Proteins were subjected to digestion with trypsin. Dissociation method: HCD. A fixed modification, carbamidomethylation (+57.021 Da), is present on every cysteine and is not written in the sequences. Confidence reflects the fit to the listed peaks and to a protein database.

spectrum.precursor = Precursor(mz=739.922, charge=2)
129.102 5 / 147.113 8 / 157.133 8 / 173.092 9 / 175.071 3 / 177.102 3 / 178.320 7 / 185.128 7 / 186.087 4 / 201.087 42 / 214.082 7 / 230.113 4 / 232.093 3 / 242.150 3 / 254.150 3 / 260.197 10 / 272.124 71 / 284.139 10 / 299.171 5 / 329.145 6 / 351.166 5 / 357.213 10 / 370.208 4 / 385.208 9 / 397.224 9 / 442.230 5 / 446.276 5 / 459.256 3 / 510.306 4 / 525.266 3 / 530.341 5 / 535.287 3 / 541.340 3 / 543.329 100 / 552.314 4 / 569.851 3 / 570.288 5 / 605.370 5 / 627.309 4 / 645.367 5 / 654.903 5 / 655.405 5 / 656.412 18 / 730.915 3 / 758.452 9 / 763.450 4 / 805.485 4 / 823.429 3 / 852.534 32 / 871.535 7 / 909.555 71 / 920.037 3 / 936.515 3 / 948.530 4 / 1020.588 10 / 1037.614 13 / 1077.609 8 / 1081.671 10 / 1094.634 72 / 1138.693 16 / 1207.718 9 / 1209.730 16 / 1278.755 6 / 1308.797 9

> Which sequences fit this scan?
AEALGQGPVLPWLK
Estimated confidence: almost certain, 99%
Other contenders: nothing close

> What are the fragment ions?
129.10 (y1-18), 147.11 (y1), 157.13 (internal AL-28), 173.09 (a2), 185.13 (internal AL), 186.09 (internal GQ), 201.09 (b2), 242.15 (internal ALG), 254.15 (internal GPV), 260.20 (y2), 272.12 (b3), 284.14 (internal PW), 299.17 (internal LGQ), 357.21 (a4), 370.21 (internal ALGQ), 385.21 (b4), 397.22 (internal LPW), 442.23 (b5), 446.28 (y3), 510.31 (internal LPWL), 543.33 (y4), 570.29 (b6), 627.31 (b7), 656.41 (y5), 730.92 (precursor-18^2+), 823.43 (b9), 852.53 (y7), 909.56 (y8), 936.52 (b10), 1020.59 (y9-17), 1037.61 (y9), 1077.61 (y10-17), 1094.63 (y10), 1207.72 (y11), 1278.76 (y12)

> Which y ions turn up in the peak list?
y1, y2, y3, y4, y5, y7, y8, y9, y10, y11 and y12.

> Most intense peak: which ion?
Assignment for m/z 543.329: y4, i.e. the last 4 residues (PWLK), charge 1+.

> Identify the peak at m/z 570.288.
The peak at m/z 570.288 comes from b6, that is, the first 6 residues (AEALGQ), charge 1+.

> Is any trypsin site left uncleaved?
There are none.